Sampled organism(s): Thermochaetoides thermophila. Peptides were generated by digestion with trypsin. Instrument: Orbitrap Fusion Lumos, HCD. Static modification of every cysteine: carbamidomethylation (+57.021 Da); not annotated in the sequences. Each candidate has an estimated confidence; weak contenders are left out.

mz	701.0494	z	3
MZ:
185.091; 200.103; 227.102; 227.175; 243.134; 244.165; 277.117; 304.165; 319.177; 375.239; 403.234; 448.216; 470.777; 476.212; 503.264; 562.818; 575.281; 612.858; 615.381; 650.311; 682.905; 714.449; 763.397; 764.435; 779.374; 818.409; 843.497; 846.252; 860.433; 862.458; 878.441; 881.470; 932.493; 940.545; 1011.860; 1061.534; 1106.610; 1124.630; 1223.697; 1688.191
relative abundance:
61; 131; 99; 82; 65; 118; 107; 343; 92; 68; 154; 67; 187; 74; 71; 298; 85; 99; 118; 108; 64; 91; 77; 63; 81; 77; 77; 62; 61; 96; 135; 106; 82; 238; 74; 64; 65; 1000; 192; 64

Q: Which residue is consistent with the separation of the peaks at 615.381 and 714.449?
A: Difference 99.068, in line with valine (V) (residue mass 99.068).

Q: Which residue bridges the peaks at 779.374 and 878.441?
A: A difference of 99.067 is observed; it matches valine (V), residue mass 99.068.

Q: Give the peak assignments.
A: {"y2 +PK": 244.165, "y6": 615.381, "y7 +V": 714.449, "y8 +E": 843.497, "y9 +P": 940.545, "y9++": 470.777, "y11 +PS": 1124.630, "y11++": 562.818, "y12 +V": 1223.697, "b3 +AGA": 200.103, "b5 +FE": 476.212, "b6 +V": 575.281, "b8 +GF": 779.374, "b9 +V": 878.441, "y11-H2O": 1106.610, "b9-H2O": 860.433, "a5": 448.216, "PS internal": 185.091, "PE internal": 227.102, "FE internal": 277.117, "VGF internal": 304.165, "VGFV internal": 403.234}

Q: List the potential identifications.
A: AGAFEVGFVVPSPEVAATKPK
Reliability: 99%